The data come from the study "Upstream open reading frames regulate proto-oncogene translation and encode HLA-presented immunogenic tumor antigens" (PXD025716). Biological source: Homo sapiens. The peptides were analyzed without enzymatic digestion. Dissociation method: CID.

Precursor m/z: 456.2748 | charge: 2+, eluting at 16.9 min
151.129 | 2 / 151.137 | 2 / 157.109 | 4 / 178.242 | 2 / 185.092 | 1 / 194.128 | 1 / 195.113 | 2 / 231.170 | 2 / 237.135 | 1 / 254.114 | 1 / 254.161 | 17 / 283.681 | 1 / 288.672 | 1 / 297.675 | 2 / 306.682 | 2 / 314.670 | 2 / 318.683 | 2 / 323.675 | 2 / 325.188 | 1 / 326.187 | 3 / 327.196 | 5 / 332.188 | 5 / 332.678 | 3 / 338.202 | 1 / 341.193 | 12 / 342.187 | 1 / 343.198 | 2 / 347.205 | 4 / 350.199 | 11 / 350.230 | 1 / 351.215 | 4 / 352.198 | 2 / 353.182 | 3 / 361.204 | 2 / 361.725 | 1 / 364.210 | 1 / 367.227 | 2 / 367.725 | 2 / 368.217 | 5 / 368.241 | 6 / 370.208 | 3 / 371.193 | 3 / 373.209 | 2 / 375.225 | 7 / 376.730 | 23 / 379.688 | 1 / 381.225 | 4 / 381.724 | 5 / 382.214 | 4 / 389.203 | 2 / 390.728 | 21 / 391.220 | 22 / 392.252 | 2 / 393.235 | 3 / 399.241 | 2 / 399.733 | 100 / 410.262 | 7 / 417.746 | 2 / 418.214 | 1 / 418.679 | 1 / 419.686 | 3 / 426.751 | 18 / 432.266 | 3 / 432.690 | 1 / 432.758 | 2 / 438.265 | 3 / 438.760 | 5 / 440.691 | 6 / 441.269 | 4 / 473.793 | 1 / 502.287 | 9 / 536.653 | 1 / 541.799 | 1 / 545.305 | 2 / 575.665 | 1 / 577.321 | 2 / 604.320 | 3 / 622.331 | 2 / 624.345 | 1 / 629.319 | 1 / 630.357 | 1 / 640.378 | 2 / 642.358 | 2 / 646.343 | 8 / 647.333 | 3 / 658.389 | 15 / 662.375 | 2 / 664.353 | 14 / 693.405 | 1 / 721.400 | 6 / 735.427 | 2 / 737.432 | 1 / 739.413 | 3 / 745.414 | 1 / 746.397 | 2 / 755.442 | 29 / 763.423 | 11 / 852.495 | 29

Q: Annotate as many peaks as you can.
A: 231.170 y(2), 502.287 y(5), 658.389 y(6), 755.442 y(7), 254.161 b(2), 410.262 b(3), 297.675 b(5)^2+, 341.193 b(6)^2+, 390.728 b(7)^2+, 640.378 y(6)-H2O, 737.432 y(7)-H2O, 237.135 b(2)-NH3, 392.252 b(3)-H2O, 393.235 b(3)-NH3, 577.321 b(5)-NH3, 288.672 b(5)-H2O^2+, 664.353 b(6)-NH3, 332.188 b(6)-H2O^2+, 332.678 b(6)-NH3^2+, 763.423 b(7)-NH3, 381.724 b(7)-H2O^2+, 382.214 b(7)-NH3^2+, 351.215 internal PRP, 371.193 internal PSSV, 624.345 internal PRPSSV

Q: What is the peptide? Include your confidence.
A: RPRPSSVL
Assignment confidence: 0.99

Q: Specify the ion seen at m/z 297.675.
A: The identity of the m/z 297.675 peak is b(5)^2+: the first 5 residues (RPRPS), charge 2+.

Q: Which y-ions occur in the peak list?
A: y2, y5, y6 and y7.